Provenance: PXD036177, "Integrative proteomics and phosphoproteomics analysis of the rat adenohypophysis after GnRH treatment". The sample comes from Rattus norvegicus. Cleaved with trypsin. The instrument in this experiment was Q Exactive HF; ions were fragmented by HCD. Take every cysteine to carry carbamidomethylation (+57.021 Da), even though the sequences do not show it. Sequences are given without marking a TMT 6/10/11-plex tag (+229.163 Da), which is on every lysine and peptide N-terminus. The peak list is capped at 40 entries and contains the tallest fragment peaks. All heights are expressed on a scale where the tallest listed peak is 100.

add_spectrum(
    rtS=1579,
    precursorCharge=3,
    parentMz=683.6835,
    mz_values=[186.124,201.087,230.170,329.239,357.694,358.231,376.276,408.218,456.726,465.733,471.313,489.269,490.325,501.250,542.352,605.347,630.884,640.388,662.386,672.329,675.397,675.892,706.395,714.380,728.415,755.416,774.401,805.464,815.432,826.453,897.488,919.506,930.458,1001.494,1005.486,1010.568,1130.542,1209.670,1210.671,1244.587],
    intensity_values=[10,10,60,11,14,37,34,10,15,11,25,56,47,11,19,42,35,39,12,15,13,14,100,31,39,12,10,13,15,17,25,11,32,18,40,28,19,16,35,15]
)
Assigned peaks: y1 +K (376.276) | y2 +N (490.325) | y3 +D (605.347) | y4 +T (706.395) | y5 +V (805.464) | y6 +N (919.506) | b1 +V (329.239) | b2 +C (489.269) | b4 +PQ (714.380) | b5 +T (815.432) | b6 +D (930.458) | b7 +A (1001.494) | b8 +E (1130.542) | b9 +N (1244.587) | int AE (201.087) | whole tag (230.170)
Peptide call: VCPQTDAENVTDNK - near certain, 99%
Elemental formula: C79[13C]8H143N21[15N]2O31S
Theoretical neutral mass: 2048.0250 Da
Matched intensity: 51%
Bonds covered: 12 of 13